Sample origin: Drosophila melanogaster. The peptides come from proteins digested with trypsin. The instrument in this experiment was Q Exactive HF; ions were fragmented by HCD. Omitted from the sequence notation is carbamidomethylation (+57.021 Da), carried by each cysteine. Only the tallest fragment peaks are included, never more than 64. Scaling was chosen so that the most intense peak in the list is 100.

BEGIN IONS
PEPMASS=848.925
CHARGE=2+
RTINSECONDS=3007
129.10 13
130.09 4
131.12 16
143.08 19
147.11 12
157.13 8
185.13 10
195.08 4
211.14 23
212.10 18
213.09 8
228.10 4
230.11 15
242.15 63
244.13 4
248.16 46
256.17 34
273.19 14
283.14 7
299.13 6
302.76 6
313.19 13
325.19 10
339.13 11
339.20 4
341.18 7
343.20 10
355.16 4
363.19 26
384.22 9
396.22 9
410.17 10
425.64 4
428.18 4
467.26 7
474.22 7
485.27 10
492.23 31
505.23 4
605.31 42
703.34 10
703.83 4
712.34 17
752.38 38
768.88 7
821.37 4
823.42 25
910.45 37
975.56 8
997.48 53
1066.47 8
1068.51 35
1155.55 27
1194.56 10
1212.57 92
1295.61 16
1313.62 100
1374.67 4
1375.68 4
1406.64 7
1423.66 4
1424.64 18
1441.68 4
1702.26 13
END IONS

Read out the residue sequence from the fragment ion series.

A neutral mass of 1695.835 Da follows from the precursor at m/z 848.925 with charge 2+.

Start at 19.018 (water plus a proton) and follow the y series from the C-terminus:
y1 147.11: +128.09 = K
y2 248.16: +101.05 = T
y3 363.19: +115.03 = D
y4 492.23: +129.04 = E
y5 605.31: +113.08 = L/I
y6 752.38: +147.07 = F
y7 823.42: +71.04 = A
y8 910.45: +87.03 = S
y9 997.48: +87.03 = S
y10 1068.51: +71.03 = A
y11 1155.55: +87.04 = S
y12 1212.57: +57.02 = G
y13 1313.62: +101.05 = T
y14 1441.68: +128.06 = Q
From the end of the y ladder to the whole peptide (MH+): 255.16 = a gap that may be R + V (this step gives no order)

Take a proton (1.007) as the start and read the b series from the N-terminus:
b2 143.08: +142.07 = possibly A + A
b3 256.17: +113.09 = L/I
b4 384.22: +128.05 = Q
b5 485.27: +101.05 = T

These steps get as far as {142.07}LQTGSASSAFLEDTK, leaving the gaps open. Leu and Ile weigh the same, so both are written L.

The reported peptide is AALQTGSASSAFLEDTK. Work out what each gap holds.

142.07 = AA (calculated 142.074)
Whole peptide: calculated 1695.832 Da, measured 1695.835.

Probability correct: 0.99
Peak identities: y1-H2O+ 129.10; y1-NH3+ 130.09; b2+ 143.08; y1+ 147.11; AL-CO internal 157.13; AL internal 185.13; QT-H2O internal 212.10; QT internal 230.11; LQ internal 242.15; y2+ 248.16; b3+ 256.17; ALQ internal 313.19; LQT-H2O internal 325.19; LQT internal 343.20; y3+ 363.19; b4+ 384.22; b5-H2O+ 467.26; y4-H2O+ 474.22; b5+ 485.27; y4+ 492.23; FLED internal 505.23; y5+ 605.31; y14-H2O++ 712.34; y6+ 752.38; y15-H2O++ 768.88; y7+ 823.42; y8+ 910.45; y9+ 997.48; y10+ 1068.51; y11+ 1155.55; y12-H2O+ 1194.56; y12+ 1212.57; y13-H2O+ 1295.61; y13+ 1313.62; y14-H2O+ 1423.66; y14-NH3+ 1424.64; y14+ 1441.68